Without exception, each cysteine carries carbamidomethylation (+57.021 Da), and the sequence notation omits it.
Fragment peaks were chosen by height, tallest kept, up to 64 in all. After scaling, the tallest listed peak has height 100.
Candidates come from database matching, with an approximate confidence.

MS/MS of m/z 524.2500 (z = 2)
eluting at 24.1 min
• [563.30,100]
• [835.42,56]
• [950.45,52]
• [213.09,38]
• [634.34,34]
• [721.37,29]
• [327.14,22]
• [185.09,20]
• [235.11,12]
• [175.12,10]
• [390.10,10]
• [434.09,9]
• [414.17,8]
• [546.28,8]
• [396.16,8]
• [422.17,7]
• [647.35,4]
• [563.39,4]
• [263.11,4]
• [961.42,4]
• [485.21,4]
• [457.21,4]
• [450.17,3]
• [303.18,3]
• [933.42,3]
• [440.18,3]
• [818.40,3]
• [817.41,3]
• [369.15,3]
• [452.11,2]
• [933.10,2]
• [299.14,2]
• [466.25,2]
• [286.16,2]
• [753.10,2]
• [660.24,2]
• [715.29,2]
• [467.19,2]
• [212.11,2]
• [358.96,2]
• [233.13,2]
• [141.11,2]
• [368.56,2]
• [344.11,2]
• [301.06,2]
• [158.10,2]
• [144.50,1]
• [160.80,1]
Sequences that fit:
- PDNSAPYGAR (almost certain)
Monoisotopic mass: 1046.4781 Da
Intensity explained: 82%
From protein: Fructose-1,6-bisphosphatase 1 (FBP1, P09467)
Taxon: Homo sapiens
Precursor neutral mass: 1046.485 Da
Residues whose order the peaks leave open: G8-A9
Fragment matches:
  158.10 y1-NH3+
  175.12 y1+
  185.09 a2+
  213.09 b2+
  286.16 y3-NH3+
  299.14 a3+
  303.18 y3+
  327.14 b3+
  396.16 b4-H2O+
  414.17 b4+
  457.21 a5+
  466.25 y4+
  467.19 b5-H2O+
  485.21 b5+
  546.28 y5-NH3+
  563.30 y5+
  634.34 y6+
  721.37 y7+
  817.41 y8-H2O+
  818.40 y8-NH3+
  835.42 y8+
  933.42 y9-NH3+
  950.45 y9+

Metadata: The sample was taken from Homo sapiens. The fragmentation method was HCD.